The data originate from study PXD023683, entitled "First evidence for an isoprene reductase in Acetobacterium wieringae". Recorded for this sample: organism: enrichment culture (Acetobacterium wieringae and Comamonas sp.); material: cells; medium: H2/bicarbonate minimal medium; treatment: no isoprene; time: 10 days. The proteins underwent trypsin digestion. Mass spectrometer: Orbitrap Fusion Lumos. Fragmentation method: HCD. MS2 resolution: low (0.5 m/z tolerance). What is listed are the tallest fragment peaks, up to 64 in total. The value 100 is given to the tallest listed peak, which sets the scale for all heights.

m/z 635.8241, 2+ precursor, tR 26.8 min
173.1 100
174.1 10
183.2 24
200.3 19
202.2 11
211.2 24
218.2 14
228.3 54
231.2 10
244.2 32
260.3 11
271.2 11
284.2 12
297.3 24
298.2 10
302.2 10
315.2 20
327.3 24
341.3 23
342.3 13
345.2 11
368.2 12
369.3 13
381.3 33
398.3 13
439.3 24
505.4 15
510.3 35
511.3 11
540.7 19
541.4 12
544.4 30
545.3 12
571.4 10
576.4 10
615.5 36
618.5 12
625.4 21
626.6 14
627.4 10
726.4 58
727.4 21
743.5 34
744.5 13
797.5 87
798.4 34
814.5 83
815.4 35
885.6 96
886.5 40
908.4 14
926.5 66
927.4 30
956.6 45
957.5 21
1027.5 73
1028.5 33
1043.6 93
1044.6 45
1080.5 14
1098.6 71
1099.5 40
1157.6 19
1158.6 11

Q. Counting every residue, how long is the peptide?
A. It has 12 residues.

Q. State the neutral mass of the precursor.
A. 1269.634 Da, found by subtracting 1.00728 from the m/z and multiplying the difference by 2.

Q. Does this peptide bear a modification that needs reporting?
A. No, nothing to report.

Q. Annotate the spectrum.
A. [(200.3, "a2 or y2-H2O"), (211.2, "b2-NH3"), (218.2, "y2"), (228.3, "b2"), (297.3, "b3-H2O"), (315.2, "b3"), (368.2, "b4-H2O"), (369.3, "b4-NH3"), (381.3, "y3"), (439.3, "b5-H2O"), (510.3, "b6-H2O"), (544.4, "y4"), (545.3, "y4 isotope"), (615.5, "y5"), (743.5, "y6"), (744.5, "y6 isotope"), (814.5, "y7"), (815.4, "y7 isotope"), (885.6, "y8"), (886.5, "y8 isotope"), (956.6, "y9"), (957.5, "y9 isotope"), (1043.6, "y10"), (1044.6, "y10 isotope"), (1157.6, "y11"), (1158.6, "y11 isotope")]

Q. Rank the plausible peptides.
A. LNSAAAQAYYAK, near certain

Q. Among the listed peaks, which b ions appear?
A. b2 and b3.

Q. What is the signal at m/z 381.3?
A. m/z 381.3 represents y3, namely the last 3 residues (YAK), charge 1+.